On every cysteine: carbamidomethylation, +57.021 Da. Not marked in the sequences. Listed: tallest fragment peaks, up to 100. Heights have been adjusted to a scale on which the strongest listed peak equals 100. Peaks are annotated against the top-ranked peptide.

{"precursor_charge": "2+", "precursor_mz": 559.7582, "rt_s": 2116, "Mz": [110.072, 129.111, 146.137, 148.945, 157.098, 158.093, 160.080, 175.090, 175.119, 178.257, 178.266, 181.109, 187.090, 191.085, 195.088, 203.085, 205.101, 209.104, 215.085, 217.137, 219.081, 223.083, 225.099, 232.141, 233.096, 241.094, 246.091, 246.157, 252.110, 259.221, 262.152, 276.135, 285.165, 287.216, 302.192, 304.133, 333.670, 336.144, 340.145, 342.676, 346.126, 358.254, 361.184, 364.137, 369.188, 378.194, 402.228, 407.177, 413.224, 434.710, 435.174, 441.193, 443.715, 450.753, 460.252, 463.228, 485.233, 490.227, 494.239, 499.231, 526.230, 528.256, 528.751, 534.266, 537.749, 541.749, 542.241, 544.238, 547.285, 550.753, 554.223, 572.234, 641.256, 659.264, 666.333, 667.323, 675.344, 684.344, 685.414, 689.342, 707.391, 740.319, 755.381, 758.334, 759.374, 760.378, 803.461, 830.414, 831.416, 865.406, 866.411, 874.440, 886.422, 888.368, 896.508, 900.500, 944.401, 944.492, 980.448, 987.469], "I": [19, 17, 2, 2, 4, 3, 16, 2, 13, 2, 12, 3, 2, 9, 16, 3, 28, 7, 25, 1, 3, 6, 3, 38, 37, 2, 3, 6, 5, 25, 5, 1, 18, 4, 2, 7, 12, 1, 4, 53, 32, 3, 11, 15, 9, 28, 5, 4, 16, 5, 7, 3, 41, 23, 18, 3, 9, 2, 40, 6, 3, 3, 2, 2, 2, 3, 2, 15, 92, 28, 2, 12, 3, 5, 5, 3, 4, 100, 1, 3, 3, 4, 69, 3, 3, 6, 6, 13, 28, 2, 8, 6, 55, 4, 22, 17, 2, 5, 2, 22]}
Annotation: 175.119 y1 +R; 232.141 y2 +G; 361.184 y3 +E; 460.252 y4 +V; 547.285 y5 +S; 684.344 y6 +H; 342.676 y6++; 755.381 y7 +A; 378.194 y7++; 886.422 y8 +M; 443.715 y8++; 987.469 y9 +T; 494.239 y9++; 233.096 b2 +MT; 364.137 b3 +M; 435.174 b4 +A; 572.234 b5 +H; 659.264 b6 +S; 758.334 b7 +V; 944.401 b9 +EG; 158.093 y1-NH3; 666.333 y6-H2O; 667.323 y6-NH3; 333.670 y6-H2O++; 369.188 y7-H2O++; 434.710 y8-H2O++; 485.233 y9-H2O++; 215.085 b2-H2O; 346.126 b3-H2O; 554.223 b5-H2O; 641.256 b6-H2O; 740.319 b7-H2O; 205.101 a2; 336.144 a3; 407.177 a4; 544.238 a5; 550.753 precursor-H2O++; 175.090 internal-MA-CO; 181.109 internal-AH-CO; 203.085 internal-MA; 209.104 internal-AH; 225.099 internal-HS; 304.133 internal-TMA; 340.145 internal-MAH; 441.193 internal-TMAH; 110.072 immonium H
Match: MTMAHSVEGR
Chance of being right: 99%
Monoisotopic mass: 1117.5008 Da
Precursor mass error: +0.9 ppm
Backbone bonds with an ion: 9 of 9
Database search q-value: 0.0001
Organism: Rhizobium etli
Observed mass: 1117.502 Da
Order not fixed by the main ion series: none

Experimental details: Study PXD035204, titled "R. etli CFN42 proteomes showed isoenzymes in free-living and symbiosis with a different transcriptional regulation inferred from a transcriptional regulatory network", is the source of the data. Sample source (organism): Rhizobium etli CFN 42. Sample details: strain: CFN42; material: free-living cells; setting: free-living culture; time: 6 h growth; medium: minimal medium with ammonium chloride and succinate. Cleaved with trypsin. Precursors were fragmented using HCD; instrument: LTQ.